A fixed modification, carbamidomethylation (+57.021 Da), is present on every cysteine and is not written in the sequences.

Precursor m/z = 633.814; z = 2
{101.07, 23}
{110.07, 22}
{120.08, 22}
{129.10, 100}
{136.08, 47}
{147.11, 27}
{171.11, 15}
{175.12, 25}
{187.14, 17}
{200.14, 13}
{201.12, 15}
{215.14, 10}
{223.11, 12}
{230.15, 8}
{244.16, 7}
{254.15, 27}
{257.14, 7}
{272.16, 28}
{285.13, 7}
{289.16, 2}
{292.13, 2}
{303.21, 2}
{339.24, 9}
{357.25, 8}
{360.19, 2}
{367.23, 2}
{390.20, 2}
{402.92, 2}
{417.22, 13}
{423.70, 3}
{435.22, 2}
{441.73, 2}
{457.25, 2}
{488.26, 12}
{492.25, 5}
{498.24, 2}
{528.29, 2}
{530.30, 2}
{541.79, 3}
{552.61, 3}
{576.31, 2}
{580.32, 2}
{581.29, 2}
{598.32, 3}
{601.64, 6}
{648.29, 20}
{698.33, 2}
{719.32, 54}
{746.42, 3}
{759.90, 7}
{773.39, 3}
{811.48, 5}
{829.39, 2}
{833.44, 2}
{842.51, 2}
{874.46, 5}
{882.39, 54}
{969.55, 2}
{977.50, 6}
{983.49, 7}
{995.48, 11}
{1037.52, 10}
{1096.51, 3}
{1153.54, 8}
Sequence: LGTIYACAGANR
How sure: 50%
Other contenders: IGTIYACAGANR (50%)
The sequence fits with Ile and with Leu.
Neutral mass: 1265.613 Da
Peak labels for the leading candidate: y7 at 719.32 | y8 at 882.39 | immonium Y at 136.08 | b3 at 272.16 | b3-H2O at 254.15 | y1 at 175.12 | y6 at 648.29 | internal TI-CO at 187.14 | b2 at 171.11 | y4 at 417.22 | y5 at 488.26 | y9 at 995.48 | internal TI at 215.14 | y11 at 1153.54 | a3 at 244.16 | y10 at 1096.51 | b5-H2O at 530.30 | y9²⁺ at 498.24 | b4-H2O at 367.23 | y2 at 289.16 | internal GTIY at 435.22 | y3 at 360.19

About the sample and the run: Enzyme: trypsin. The mass spectrometer used for acquisition was Q Exactive HF.